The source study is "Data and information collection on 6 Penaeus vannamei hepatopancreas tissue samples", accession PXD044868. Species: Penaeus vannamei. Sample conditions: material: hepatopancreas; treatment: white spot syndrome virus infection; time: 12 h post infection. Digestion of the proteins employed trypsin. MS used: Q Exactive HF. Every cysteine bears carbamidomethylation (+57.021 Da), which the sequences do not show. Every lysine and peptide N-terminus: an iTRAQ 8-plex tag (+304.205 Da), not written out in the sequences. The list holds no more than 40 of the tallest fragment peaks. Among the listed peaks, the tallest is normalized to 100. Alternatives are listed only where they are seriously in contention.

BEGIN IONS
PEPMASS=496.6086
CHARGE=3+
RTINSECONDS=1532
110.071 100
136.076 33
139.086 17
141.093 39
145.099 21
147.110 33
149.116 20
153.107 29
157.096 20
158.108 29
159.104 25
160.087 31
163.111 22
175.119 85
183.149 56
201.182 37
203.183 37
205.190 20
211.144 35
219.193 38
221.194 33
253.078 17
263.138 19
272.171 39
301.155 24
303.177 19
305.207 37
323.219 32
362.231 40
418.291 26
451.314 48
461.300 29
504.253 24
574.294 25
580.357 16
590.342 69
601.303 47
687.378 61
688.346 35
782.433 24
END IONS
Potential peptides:
#1 GVEPLSPGSQGR	near certain
Formula: C56[13C]7H106N19[15N]O21
Calculated monoisotopic mass: 1486.8047 Da
Error: -0.5 ppm
Intensity explained: 25%
Protein: Uncharacterized protein (C7M84_001777, A0A3R7PQK0)
Position in protein: 191-202
Organism: Penaeus vannamei
Measured neutral mass: 1486.804 Da
Fragment ions:
* 175.119 = y1
* 301.155 = y6²⁺
* 362.231 = b1
* 461.300 = b2
* 504.253 = y5
* 590.342 = b3
* 601.303 = y6
* 688.346 = y7